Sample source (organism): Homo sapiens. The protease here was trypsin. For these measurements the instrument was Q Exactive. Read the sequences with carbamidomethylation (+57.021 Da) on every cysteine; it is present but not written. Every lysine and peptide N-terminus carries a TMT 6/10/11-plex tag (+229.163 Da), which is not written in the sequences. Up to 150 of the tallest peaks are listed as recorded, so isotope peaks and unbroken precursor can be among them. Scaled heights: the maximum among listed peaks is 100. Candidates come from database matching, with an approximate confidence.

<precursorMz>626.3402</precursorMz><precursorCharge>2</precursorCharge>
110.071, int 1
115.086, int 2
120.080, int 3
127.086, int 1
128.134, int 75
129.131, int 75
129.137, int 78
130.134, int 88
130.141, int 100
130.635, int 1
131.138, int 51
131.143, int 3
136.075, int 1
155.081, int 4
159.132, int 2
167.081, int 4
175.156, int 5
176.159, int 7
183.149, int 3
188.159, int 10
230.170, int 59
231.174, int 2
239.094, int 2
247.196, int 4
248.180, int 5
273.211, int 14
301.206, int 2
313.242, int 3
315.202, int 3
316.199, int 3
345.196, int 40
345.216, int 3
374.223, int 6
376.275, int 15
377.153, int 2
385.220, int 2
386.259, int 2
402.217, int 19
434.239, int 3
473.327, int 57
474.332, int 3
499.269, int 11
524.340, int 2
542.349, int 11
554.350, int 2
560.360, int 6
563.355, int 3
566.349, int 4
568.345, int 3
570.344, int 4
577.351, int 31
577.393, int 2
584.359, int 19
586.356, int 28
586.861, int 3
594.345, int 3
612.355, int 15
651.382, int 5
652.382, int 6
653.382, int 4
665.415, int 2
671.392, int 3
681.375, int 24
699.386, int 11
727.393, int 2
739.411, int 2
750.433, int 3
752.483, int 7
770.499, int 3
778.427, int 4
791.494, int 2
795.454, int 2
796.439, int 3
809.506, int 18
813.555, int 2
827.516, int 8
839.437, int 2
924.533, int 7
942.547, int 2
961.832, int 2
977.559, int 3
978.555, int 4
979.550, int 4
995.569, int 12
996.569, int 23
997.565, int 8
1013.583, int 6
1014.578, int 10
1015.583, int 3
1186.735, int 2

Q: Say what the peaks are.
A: y1 (376.275), y2 (473.327), b1 (345.196), b2 (402.217), b3 (499.269), b4 (612.355), y3-98 (542.349), y5-98 (752.483), y6-98 (809.506), b4-18 (594.345), b5-98 (681.375), b6-98 (778.427), a2 (374.223), a4 (584.359), parent-98(2+) (577.351), internal GP-28 (127.086), internal GP (155.081), whole tag (230.170), reporter ion (128.134), reporter ion (129.131), reporter ion (129.137), reporter ion (130.134), reporter ion (130.141), reporter ion (131.138), reporter ion (131.143), whole tag 13C (231.174), y2 13C (474.332)

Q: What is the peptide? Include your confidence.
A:
* DGPIS(ph)PK 99%

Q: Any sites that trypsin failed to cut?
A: No site was missed.

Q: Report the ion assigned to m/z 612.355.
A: For m/z 612.355, the assignment is b4: the first 4 residues (DGPI), charge 1+.

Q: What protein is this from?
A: PH-interacting protein (PHIP, Q8WWQ0), residues 907 to 913.